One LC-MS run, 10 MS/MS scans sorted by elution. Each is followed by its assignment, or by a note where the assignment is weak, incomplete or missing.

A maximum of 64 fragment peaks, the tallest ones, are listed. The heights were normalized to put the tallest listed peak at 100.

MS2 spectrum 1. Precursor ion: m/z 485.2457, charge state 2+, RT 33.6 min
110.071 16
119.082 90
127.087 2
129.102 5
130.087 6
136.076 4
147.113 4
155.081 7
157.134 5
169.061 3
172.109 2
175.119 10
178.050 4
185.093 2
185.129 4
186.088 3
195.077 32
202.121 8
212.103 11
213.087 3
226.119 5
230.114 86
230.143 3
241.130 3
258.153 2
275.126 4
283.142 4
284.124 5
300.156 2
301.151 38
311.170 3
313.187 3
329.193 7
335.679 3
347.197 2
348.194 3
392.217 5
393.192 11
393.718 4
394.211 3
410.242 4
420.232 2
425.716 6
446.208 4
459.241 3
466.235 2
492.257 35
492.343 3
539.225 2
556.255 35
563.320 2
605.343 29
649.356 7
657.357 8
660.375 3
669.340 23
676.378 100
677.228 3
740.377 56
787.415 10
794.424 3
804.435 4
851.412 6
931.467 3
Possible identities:
- TQAIYAM[+15.9949]R (0.90)
Molecular formula: C41H68N12O13S
Monoisotopic mass: 968.4750 Da
Fragment assignments: Y immonium at 136.076; y1 at 175.119; a2 at 202.121; b2-18 at 212.103; b2-17 at 213.087; b2 at 230.114; b3-18 at 283.142; b3-17 at 284.124; b3 at 301.151; int. QAI at 313.187; y3-64 at 329.193; int. AIY at 348.194; y3 at 393.192; y4-64 at 492.257; y4-17 at 539.225; y4 at 556.255; y5-64 at 605.343; y5 at 669.340; y6-64 at 676.378; y6 at 740.377; y7-64 at 804.435; y7-17 at 851.412

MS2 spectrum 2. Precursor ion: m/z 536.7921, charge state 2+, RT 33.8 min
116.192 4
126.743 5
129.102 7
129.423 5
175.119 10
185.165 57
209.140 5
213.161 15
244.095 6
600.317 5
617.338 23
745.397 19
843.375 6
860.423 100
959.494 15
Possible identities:
- LVDQNQSLR (0.50)
- LVDNVNDKR (0.45)
The fragments do not clearly separate these candidates.
Fragment assignments for the leading candidate: y1 at 175.119; a2 at 185.165; b2 at 213.161; int. DQ at 244.095; y5-17 at 600.317; y5 at 617.338; y6 at 745.397; y7 at 860.423; y8 at 959.494

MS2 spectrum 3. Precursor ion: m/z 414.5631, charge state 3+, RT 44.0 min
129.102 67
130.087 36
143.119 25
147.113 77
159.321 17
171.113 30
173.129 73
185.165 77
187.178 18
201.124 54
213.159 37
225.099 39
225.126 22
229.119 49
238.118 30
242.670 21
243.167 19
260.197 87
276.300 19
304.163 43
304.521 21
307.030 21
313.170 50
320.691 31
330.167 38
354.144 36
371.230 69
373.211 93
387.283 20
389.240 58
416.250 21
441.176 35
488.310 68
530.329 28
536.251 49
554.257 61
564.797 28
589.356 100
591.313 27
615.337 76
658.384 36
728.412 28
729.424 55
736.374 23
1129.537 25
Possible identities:
- LSHESVTVELK (0.99)
Molecular formula: C54H92N14O19
Monoisotopic mass: 1240.6663 Da
Fragment assignments: y1-18 at 129.102; y1-17 at 130.087; y1 at 147.113; a2 at 173.129; b2 at 201.124; int. SH at 225.099; int. VE at 229.119; y2 at 260.197; int. TVE at 330.167; int. SHE at 354.144; y3-18 at 371.230; y3 at 389.240; int. SHES at 441.176; y4 at 488.310; b5-18 at 536.251; b5 at 554.257; y10^2+ at 564.797; y5 at 589.356

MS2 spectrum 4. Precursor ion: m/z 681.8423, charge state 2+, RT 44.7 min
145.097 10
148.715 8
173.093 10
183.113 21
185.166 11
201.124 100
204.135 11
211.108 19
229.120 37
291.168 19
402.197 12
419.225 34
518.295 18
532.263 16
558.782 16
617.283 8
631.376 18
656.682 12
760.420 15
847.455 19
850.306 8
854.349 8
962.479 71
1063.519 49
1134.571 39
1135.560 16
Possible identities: no reliable match

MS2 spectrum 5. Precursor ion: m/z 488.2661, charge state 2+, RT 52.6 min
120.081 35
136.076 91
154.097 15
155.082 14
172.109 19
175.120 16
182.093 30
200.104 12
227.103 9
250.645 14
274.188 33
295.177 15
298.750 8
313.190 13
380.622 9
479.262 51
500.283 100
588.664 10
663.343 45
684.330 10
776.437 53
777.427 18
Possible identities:
- QALYPEVR (0.90)
Molecular formula: C44H70N12O13
Monoisotopic mass: 974.5185 Da
Fragment assignments: Y immonium at 136.076; a2 at 172.109; y1 at 175.120; b2-18 at 182.093; b2 at 200.104; int. PE at 227.103; y4^2+ at 250.645; y2 at 274.188; b3-18 at 295.177; b3 at 313.190; parent-18^2+ at 479.262; y4 at 500.283; y5 at 663.343; b6-18 at 684.330; y6 at 776.437

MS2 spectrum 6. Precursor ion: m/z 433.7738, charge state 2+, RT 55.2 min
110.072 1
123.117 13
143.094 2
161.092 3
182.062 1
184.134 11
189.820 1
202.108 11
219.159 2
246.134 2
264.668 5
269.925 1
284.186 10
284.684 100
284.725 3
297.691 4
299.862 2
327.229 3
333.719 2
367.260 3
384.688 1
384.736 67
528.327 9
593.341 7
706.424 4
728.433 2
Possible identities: unknown

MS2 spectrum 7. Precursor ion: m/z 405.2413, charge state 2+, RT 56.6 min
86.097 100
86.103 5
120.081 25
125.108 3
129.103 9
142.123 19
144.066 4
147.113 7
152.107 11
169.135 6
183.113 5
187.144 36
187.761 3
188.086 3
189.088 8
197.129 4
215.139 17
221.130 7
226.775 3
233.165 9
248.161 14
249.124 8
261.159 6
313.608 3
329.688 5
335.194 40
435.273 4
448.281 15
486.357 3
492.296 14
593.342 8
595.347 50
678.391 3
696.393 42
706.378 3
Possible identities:
- LTFISTK (0.98)
Molecular formula: C38H64N8O11
Monoisotopic mass: 808.4695 Da
Fragment assignments: L/I immonium at 86.097; F immonium at 120.081; y1-18 at 129.103; y1 at 147.113; a2 at 187.144; int. ST at 189.088; b2-18 at 197.129; b2 at 215.139; int. TF-28 at 221.130; int. FI-28 at 233.165; y2 at 248.161; int. TF at 249.124; int. FI at 261.159; y3 at 335.194; y4 at 448.281; y5 at 595.347; y6-18 at 678.391; y6 at 696.393

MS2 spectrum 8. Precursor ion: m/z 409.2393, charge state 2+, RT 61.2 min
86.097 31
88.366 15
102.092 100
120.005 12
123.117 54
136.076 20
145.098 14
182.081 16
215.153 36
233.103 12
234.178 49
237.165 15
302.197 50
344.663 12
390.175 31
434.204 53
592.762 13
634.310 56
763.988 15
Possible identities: unknown

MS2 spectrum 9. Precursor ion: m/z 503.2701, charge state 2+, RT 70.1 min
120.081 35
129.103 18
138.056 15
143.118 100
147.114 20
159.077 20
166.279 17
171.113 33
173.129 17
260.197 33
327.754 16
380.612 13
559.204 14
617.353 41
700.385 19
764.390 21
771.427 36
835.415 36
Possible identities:
- GLAM[+15.9949]LEDLK (0.85)
Molecular formula: C43H76N10O15S
Monoisotopic mass: 1004.5212 Da
Fragment assignments: y1-18 at 129.103; a2 at 143.118; y1 at 147.114; b2 at 171.113; y2 at 260.197; y5 at 617.353; y6-64 at 700.385; y6 at 764.390; y7-64 at 771.427; y7 at 835.415

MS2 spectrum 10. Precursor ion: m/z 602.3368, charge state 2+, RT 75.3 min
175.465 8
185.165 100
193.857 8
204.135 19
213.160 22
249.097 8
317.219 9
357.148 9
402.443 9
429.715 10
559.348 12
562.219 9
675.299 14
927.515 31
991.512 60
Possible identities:
- LVGEVM[+15.9949]EIIGK (0.85)
Molecular formula: C53H94N12O17S
Monoisotopic mass: 1202.6581 Da
Fragment assignments: a2 at 185.165; y2 at 204.135; b2 at 213.160; y3 at 317.219; y5 at 559.348; y9-64 at 927.515; y9 at 991.512

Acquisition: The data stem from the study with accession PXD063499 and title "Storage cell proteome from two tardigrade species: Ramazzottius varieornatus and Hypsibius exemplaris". Organisms in this study: Ramazzottius varieornatus and Hypsibius exemplaris. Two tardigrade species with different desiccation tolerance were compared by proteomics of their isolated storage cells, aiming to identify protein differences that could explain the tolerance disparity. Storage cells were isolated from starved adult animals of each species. Sample details: material: storage cells; treatment: starved 48 h. Protein digestion was performed with trypsin. Mass spectrometer Orbitrap Exploris 480, fragmentation HCD.